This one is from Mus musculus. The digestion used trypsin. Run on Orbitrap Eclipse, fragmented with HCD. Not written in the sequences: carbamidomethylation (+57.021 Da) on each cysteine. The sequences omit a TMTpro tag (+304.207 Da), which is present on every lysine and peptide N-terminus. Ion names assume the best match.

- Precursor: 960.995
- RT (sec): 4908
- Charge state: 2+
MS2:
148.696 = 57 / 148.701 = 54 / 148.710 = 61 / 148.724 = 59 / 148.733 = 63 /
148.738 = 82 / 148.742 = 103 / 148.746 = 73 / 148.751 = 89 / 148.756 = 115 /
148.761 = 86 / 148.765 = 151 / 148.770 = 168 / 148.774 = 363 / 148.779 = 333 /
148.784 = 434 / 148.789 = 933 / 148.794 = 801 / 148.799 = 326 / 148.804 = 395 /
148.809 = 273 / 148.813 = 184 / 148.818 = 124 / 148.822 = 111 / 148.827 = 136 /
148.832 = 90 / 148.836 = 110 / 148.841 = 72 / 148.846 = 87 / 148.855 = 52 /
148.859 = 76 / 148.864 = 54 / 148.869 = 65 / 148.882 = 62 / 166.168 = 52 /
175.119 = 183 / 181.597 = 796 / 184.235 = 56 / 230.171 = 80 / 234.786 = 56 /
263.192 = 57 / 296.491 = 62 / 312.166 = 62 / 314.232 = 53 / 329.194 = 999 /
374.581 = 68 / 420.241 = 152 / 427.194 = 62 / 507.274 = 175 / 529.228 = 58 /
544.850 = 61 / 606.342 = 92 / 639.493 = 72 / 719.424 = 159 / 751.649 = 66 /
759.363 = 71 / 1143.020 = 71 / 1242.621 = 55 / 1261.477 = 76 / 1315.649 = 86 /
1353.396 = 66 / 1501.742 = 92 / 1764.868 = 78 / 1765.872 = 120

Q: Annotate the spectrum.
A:
y1 +R: 175.119
y3 +GP: 329.194
y7: 759.363
y12: 1315.649
y14 +SV: 1501.742
b1 +D: 420.241
b2 +S: 507.274
b3 +V: 606.342
b4 +I: 719.424
y3-NH3: 312.166
y4-NH3: 427.194

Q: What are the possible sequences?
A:
1) DSVINLSESVEDGPR	very high

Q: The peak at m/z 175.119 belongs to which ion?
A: The peak at m/z 175.119 comes from y1, that is, the last residue (R), charge 1+.

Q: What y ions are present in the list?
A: y1, y3, y7, y12 and y14.